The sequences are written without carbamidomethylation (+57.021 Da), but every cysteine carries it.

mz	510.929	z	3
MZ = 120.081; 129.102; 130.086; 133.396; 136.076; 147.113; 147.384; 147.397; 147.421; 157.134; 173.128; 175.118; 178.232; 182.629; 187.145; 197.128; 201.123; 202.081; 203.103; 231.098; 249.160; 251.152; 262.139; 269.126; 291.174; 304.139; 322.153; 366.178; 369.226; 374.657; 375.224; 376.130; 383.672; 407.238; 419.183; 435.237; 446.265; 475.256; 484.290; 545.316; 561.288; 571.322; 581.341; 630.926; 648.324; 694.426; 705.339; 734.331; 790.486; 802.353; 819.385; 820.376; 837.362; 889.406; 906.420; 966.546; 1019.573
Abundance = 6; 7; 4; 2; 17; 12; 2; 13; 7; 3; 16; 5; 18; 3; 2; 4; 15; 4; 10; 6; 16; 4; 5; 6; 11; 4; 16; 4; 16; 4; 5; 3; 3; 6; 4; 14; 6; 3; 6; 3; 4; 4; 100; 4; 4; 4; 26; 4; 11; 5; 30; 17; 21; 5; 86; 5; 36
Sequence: YLCQSNALPSHIK [0.90]
PTMs: only the fixed ones
Elemental formula: C67H107N19O20S
Calculated monoisotopic mass: 1529.7660 Da
Matched intensity: 37%
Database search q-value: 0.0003
Order not shown by the fragments: Y1-Q4, S5-A7, S10-I12
Identified fragments:
581.341: y(5)
837.362: b(7)
136.076: Y immonium
249.160: a(2)
322.153: PSH internal
435.237: LPSH internal
147.113: y(1)
291.174: y(5)^2+
129.102: y(1)-18
484.290: y(4)
966.546: y(9)
304.139: PSH-18 internal
130.086: y(1)-17
694.426: y(6)
475.256: y(9)-17^2+
376.130: CQS internal

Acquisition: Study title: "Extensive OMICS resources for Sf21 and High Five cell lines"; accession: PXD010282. Species in the dataset: Spodoptera frugiperda and Trichoplusia ni. Conditions of this sample: strain: High Five; material: cells; extract: tryptic peptides, high pH reversed-phase prefractionated; method: MaxQuant Andromeda peak list, HCD FTMS. The sample was digested using trypsin. Where isotope peaks gave a fragment's charge, it was converted to its singly charged m/z.